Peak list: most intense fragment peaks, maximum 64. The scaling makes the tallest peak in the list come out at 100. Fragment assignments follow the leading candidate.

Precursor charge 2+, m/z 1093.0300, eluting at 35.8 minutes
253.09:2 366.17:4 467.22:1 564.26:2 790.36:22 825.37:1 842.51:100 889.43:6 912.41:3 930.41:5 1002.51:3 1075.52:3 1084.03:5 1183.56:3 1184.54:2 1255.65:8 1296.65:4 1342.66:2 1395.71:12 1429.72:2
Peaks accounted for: y5 (564.26) | y7 (790.36) | y8 (889.43) | y9 (1002.51) | y12 (1255.65) | y14 (1429.72) | b2 (253.09) | b3 (366.17) | b4 (467.22) | b9 (930.41) | b12 (1183.56) | b13 (1296.65) | b14 (1395.71) | b8-H2O (825.37) | b9-H2O (912.41) | p-H2O^2+ (1084.03)
Peptide call: DHLTSTTSSPGVIVPESSENK
Confidence: 99%
PTMs: none; Calculated monoisotopic mass: 2184.0546 Da; Precursor mass error: -4.2 ppm; Share of listed intensity explained: 44%; Backbone bonds with an ion: 9 of 20; Protein's organism: Homo sapiens; Measured neutral mass: 2184.045 Da; Residues whose order the peaks leave open: D1-H2, S5-T7, P10-V12, P15-E16, S17-K21

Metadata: The specimen is from Homo sapiens. Precursor fragmentation: HCD.